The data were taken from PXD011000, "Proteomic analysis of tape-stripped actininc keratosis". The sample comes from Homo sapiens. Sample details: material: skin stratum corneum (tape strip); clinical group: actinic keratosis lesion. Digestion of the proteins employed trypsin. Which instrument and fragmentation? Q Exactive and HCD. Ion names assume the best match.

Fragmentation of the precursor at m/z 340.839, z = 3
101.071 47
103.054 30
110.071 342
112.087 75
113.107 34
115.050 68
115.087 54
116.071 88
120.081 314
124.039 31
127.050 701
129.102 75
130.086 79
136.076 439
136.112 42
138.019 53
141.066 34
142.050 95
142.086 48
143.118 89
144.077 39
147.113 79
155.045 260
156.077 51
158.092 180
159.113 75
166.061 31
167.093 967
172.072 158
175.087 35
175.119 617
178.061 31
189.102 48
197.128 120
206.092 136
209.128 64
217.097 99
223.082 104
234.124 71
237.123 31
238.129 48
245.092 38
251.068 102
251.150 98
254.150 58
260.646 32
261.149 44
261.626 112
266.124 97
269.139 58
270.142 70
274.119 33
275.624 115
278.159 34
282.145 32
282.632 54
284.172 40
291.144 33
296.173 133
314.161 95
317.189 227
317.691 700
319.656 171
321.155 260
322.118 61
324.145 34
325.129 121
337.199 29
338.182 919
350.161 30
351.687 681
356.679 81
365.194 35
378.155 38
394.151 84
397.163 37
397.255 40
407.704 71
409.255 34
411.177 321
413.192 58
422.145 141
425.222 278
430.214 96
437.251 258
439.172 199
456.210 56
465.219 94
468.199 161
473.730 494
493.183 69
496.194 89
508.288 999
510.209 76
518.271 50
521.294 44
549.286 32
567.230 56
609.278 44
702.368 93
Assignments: y1 = 175.12, y2 = 338.18, y3 = 437.25, y4 = 508.29, y5 = 702.37, y5^2 = 351.69, y6^2 = 425.22, b2 = 172.07, y1-NH3 = 158.09, y2-NH3 = 321.16, y7-NH3^2 = 473.73, b2-NH3 = 155.05, b4-NH3 = 496.19, b5-NH3 = 567.23, a2 = 144.08, a3 = 291.14, H(+57.02)A-CO internal = 238.13, H(+57.02)A internal = 266.12, H(+57.02)AV internal = 365.19, FH(+57.02)A internal = 413.19, imm. H = 110.07, imm. R-NH3 = 112.09, imm. F = 120.08, imm. Y = 136.08
ID: GNFH(+57.02)AVYR
Estimated probability: 0.90
Other candidates: n/a
Mods: carbamidomethylation on H4
Molecular formula: C46H65N15O12
Monoisotopic mass: 1019.4937 Da
Intensity explained: 47%
Bond coverage: 6 of 7
Organism: Homo sapiens
Order not shown by the fragments: G1-N2